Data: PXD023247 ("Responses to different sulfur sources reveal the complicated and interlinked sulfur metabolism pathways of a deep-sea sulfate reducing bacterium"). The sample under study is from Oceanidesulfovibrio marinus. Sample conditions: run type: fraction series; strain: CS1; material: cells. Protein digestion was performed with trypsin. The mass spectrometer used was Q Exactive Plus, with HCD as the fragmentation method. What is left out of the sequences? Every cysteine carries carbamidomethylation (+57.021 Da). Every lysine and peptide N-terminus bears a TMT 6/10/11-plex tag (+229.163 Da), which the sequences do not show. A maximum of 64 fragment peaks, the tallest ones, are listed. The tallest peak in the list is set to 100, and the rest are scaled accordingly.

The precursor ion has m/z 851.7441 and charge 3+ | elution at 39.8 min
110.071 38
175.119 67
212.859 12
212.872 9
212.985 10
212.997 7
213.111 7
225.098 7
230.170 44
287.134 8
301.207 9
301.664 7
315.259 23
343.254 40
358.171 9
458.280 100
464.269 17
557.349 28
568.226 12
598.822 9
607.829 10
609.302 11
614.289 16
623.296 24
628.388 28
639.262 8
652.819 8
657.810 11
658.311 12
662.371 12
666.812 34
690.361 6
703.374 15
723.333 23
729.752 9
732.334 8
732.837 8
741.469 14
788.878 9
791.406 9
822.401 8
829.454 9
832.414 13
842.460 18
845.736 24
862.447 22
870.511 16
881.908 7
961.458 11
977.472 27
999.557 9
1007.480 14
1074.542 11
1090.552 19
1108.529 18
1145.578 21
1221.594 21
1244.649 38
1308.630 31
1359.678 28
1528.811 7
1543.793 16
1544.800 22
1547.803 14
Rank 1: AYPTCGQTHSMLDATAAIMER
Match probability: 99%
Not ruled out: none
PTMs: only the fixed ones; Molecular formula: C104[13C]4H174N29[15N]O35S3; Calculated mass: 2552.2025 Da; Error: +3.1 ppm; Backbone bonds with an ion: 14 of 20; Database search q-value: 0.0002; Protein match: MmgE/PrpD family protein (DQK91_02570, A0A6P1ZNL8); Residues: 269-289; Precursor neutral mass: 2552.210 Da
Fragment ions:
110.071 38 imm(H)
175.119 67 y(1)
212.859 12 unknown
212.872 9 unknown
212.985 10 unknown
212.997 7 unknown
213.111 7 unknown
225.098 7 internal-HS
230.170 44 intact tag
287.134 8 y(2)-NH3
301.207 9 b(1)
301.664 7 unknown
315.259 23 unknown
343.254 40 unknown
358.171 9 unknown
458.280 100 unknown
464.269 17 b(2)
557.349 28 unknown
568.226 12 unknown
598.822 9 unknown
607.829 10 unknown
609.302 11 unknown
614.289 16 b(9)-H2O++
623.296 24 b(9)++
628.388 28 unknown
639.262 8 unknown
652.819 8 unknown
657.810 11 b(10)-H2O++
658.311 12 b(10)-H2O++ iso1
662.371 12 b(4)
666.812 34 b(10)++
690.361 6 y(6)
703.374 15 unknown
723.333 23 unknown
729.752 9 unknown
732.334 8 b(11)++
732.837 8 b(11)++ iso1
741.469 14 unknown
788.878 9 b(12)++
791.406 9 y(7)
822.401 8 b(5)
829.454 9 unknown
832.414 13 unknown
842.460 18 unknown
845.736 24 precursor-H2O+++
862.447 22 y(8)
870.511 16 unknown
881.908 7 b(14)++
961.458 11 unknown
977.472 27 y(9)
999.557 9 unknown
1007.480 14 b(7)
1074.542 11 unknown
1090.552 19 y(10)
1108.529 18 b(8)
1145.578 21 unknown
1221.594 21 y(11)
1244.649 38 unknown
1308.630 31 y(12)
1359.678 28 unknown
1528.811 7 unknown
1543.793 16 unknown
1544.800 22 unknown
1547.803 14 unknown
Likely co-fragmented peptide: IDVAIEENTLAER, 2+, precursor 851.47. Ions: b(2) 458.280, b(3) 557.349, b(4) 628.388, y(6) 703.374, b(5) 741.469, y(7) 832.414, b(6) 870.511, y(8) 961.458, b(7) 999.557, y(9) 1074.542, y(10) 1145.578, y(11) 1244.649, y(12) 1359.678